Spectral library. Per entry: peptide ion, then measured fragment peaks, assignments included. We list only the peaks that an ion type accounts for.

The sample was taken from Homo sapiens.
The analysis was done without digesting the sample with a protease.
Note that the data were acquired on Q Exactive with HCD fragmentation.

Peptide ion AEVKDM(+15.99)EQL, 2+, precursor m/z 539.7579
84.045 -> 30 [imm(E-H2O)]; 84.081 -> 20 [imm(K-NH3)]; 86.097 -> 59 [imm(L/I)]; 101.071 -> 29 [imm(Q)]; 102.055 -> 34 [imm(E)]
132.102 -> 26 [y1]; 173.092 -> 85 [a2]; 201.087 -> 100 [b2]; 242.150 -> 14 [y2-H2O]; 243.134 -> 22 [y2-NH3]
690.309 -> 12 [b6]; 779.358 -> 14 [y6]; 819.350 -> 23 [b7]; 861.394 -> 15 [y7-NH3]; 878.428 -> 22 [y7]
P(correct): 99%

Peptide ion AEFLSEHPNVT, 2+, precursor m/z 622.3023
86.097 -> 26 [imm(L/I)]; 102.055 -> 16 [y1-H2O]; 110.072 -> 10 [imm(H)]; 120.066 -> 19 [y1]; 120.081 -> 71 [imm(F)]
173.092 -> 70 [a2]; 201.087 -> 100 [b2]; 212.102 -> 6 [PN internal]; 233.166 -> 24 [FL-CO internal]; 261.160 -> 10 [FL internal]
311.171 -> 8 [PNV internal]; 348.155 -> 41 [b3]; 354.140 -> 9 [SEH internal]; 430.230 -> 25 [y4]; 467.223 -> 6 [LSEH internal]
513.253 -> 5 [y9-H2O^2]; 549.278 -> 9 [y5-H2O]; 567.291 -> 7 [y5]; 678.320 -> 6 [y6-H2O]; 696.332 -> 6 [y6]
783.362 -> 65 [y7]; 896.449 -> 44 [y8]; 1025.476 -> 11 [b9]; 1043.517 -> 49 [y9]
P(correct): 99%

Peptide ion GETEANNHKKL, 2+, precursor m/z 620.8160
110.072 -> 80 [imm(H)]; 159.077 -> 25 [a2]; 187.071 -> 57 [b2]; 231.098 -> 20 [ET internal]; 260.196 -> 72 [y2]
288.119 -> 20 [b3]; 388.292 -> 18 [y3]; 399.147 -> 15 [b4-H2O]; 519.278 -> 16 [y9-NH3^2]; 527.787 -> 70 [y9^2]
546.757 -> 15 [b10-NH3^2]; 555.268 -> 75 [b10^2]; 611.812 -> 64 [prec-H2O^2]; 612.304 -> 100 [prec-NH3^2]; 853.336 -> 20 [b8]
953.516 -> 20 [y8]; 1054.570 -> 23 [y9]
P(correct): 99%

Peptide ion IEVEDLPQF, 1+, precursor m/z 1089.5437
86.097 -> 7 [imm(L/I)]; 226.119 -> 36 [PQ internal]; 229.118 -> 4 [EV internal]; 243.134 -> 8 [b2]; 294.145 -> 5 [y2]
342.202 -> 6 [b3]; 344.145 -> 6 [VED internal]; 358.161 -> 7 [EVE internal]; 391.197 -> 100 [y3]; 457.228 -> 4 [VEDL internal]
471.245 -> 8 [b4]; 473.186 -> 5 [EVED internal]; 504.282 -> 6 [y4]; 558.276 -> 4 [a5]; 568.259 -> 7 [b5-H2O]
586.272 -> 22 [b5]; 671.360 -> 6 [a6]; 699.356 -> 8 [b6]
P(correct): 99%

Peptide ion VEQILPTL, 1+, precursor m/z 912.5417
70.066 -> 6 [imm(P)]; 72.081 -> 5 [imm(V)]; 86.097 -> 10 [imm(L/I)]; 101.071 -> 10 [imm(Q)]; 199.108 -> 12 [PT internal]
214.155 -> 7 [QI-CO internal]; 227.175 -> 12 [IL internal]; 229.118 -> 11 [b2]; 233.150 -> 5 [y2]; 242.150 -> 14 [QI internal]
258.108 -> 13 [EQ internal]; 312.191 -> 6 [y3-H2O]; 330.202 -> 56 [y3]; 353.182 -> 14 [EQI-H2O internal]; 355.234 -> 10 [QIL internal]
357.177 -> 94 [b3]; 371.192 -> 17 [EQI internal]; 442.266 -> 22 [a4]; 443.286 -> 28 [y4]; 470.261 -> 100 [b4]
484.277 -> 23 [EQIL internal]; 555.351 -> 23 [a5]; 565.334 -> 7 [b5-H2O]; 566.319 -> 6 [b5-NH3]; 583.345 -> 41 [b5]
P(correct): 99%